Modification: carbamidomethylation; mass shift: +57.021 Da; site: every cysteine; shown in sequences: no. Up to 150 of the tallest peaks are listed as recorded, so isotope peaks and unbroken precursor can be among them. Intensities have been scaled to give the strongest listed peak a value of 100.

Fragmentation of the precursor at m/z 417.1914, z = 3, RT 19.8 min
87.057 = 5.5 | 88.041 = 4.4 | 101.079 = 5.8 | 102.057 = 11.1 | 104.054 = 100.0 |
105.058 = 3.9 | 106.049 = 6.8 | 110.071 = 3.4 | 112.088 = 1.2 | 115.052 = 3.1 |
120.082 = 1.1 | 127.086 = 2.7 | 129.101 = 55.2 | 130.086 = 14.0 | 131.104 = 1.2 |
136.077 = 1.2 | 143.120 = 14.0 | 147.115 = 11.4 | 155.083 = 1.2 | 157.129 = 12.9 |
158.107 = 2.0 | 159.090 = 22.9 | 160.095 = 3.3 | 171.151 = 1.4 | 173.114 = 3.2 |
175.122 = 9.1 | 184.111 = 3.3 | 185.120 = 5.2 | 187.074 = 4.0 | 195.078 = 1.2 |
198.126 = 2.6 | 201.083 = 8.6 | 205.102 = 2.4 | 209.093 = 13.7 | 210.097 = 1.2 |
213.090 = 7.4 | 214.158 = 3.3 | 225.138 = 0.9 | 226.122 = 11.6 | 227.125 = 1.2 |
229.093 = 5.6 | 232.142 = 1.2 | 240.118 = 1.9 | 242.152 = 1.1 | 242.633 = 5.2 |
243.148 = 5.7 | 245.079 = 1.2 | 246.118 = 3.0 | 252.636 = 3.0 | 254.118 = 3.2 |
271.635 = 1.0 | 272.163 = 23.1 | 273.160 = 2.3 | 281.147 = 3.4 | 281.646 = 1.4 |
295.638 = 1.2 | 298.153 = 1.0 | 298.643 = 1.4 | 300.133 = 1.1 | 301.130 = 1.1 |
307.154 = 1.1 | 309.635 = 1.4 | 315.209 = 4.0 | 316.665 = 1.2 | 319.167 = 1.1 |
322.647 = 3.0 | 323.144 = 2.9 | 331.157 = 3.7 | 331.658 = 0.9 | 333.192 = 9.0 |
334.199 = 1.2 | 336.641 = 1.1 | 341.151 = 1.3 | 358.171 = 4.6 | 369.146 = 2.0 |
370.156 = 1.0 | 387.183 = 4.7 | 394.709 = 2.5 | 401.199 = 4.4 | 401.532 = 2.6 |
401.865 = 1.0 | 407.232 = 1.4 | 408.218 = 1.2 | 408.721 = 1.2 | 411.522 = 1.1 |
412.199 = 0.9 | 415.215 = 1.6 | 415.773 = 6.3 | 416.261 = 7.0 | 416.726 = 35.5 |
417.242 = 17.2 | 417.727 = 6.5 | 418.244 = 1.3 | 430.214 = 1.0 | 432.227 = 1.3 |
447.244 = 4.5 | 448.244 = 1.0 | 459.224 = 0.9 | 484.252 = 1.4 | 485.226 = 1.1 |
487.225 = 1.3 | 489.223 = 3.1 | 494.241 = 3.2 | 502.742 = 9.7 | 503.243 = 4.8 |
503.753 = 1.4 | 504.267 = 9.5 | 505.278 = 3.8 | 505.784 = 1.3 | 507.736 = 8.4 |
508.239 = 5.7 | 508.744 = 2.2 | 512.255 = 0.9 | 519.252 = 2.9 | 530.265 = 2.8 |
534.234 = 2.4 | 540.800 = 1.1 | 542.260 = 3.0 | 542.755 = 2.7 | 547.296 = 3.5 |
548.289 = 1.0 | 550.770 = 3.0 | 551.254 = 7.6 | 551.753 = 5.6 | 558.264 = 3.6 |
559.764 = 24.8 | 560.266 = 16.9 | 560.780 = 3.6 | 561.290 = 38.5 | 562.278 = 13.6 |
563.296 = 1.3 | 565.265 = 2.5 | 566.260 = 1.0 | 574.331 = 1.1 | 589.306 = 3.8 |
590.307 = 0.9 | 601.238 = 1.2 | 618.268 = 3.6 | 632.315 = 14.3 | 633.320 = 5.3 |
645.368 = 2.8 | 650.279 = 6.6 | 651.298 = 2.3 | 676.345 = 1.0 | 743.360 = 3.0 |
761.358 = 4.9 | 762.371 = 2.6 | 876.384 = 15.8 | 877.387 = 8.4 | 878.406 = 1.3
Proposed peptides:
  MNKDEAGGNWK (prob. 0.99)
Chemical formula: C52H80N16O18S; Theoretical neutral mass: 1248.5557 Da; Matched intensity: 44%; Backbone bonds with an ion: 10 of 10; From protein: UPF0337 protein YjbJ (yjbJ, P68207); Location: 1-11; Taxon: Escherichia coli; Measured neutral mass: 1248.552 Da
Peak annotations: 147.115 [y_1], 333.192 [y_2], 447.244 [y_3], 252.636 [y_4(2+)], 281.147 [y_5(2+)], 632.315 [y_6], 316.665 [y_6(2+)], 761.358 [y_7], 876.384 [y_8], 502.742 [y_9(2+)], 559.764 [y_10(2+)], 309.635 [b_5(2+)], 129.101 [y_1-H2O], 130.086 [y_1-NH3], 430.214 [y_3-NH3], 487.225 [y_4-NH3], 743.360 [y_7-H2O], 550.770 [y_10-H2O(2+)], 551.254 [y_10-NH3(2+)], 601.238 [b_5-NH3], 336.641 [b_6-NH3(2+)], 411.522 [parent-NH3(3+)], 229.093 [int. GGN], 300.133 [int. AGGN], 358.171 [int. NKD], 104.054 [imm. M], 159.090 [imm. W], 105.058 [imm. M 13C], 160.095 [imm. W 13C], 281.646 [y_5(2+) 13C], 334.199 [y_2 13C], 448.244 [y_3 13C], 503.243 [y_9(2+) 13C], 551.753 [y_10-NH3(2+) 13C], 560.266 [y_10(2+) 13C], 633.320 [y_6 13C], 877.387 [y_8 13C]

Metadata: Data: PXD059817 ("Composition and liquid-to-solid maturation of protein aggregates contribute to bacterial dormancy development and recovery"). The sample was taken from Escherichia coli. Sample details: material: cells; extract: insoluble protein aggregates (detergent-washed pellet). Protease: trypsin. Instrument | Q Exactive HF.